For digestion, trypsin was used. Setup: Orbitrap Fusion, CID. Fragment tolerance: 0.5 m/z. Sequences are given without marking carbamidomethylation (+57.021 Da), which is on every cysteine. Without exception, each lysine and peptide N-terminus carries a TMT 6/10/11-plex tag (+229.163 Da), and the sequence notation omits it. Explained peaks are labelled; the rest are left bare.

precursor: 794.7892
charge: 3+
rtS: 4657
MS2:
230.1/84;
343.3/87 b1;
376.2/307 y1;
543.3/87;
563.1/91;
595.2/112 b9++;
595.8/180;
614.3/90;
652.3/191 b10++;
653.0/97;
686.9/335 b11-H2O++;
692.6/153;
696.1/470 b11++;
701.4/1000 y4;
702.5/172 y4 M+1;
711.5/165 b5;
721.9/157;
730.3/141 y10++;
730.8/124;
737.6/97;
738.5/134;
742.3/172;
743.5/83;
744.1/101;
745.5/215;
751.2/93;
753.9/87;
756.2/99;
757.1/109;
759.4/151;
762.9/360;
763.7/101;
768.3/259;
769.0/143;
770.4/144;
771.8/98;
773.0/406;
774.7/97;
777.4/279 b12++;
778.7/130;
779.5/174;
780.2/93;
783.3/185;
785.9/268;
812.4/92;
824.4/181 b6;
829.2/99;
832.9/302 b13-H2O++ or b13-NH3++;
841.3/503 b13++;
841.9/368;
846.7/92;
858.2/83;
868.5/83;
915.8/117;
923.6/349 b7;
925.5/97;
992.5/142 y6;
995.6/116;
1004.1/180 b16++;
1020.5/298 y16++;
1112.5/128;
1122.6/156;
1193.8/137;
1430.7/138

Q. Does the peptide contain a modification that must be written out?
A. None to report.

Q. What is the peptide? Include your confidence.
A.
1. LPASILVHENSYQPLDK (very high)

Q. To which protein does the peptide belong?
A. Oxygen-insensitive NADPH nitroreductase (nfsA, P17117), residues 170 to 186.

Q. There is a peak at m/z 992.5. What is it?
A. You are looking at y6 at m/z 992.5, which corresponds to the last 6 residues (YQPLDK), charge 1+.

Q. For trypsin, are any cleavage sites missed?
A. No missed cleavages.

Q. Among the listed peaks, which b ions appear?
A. b1, b5, b6, b7, b9, b10, b11, b12, b13 and b16.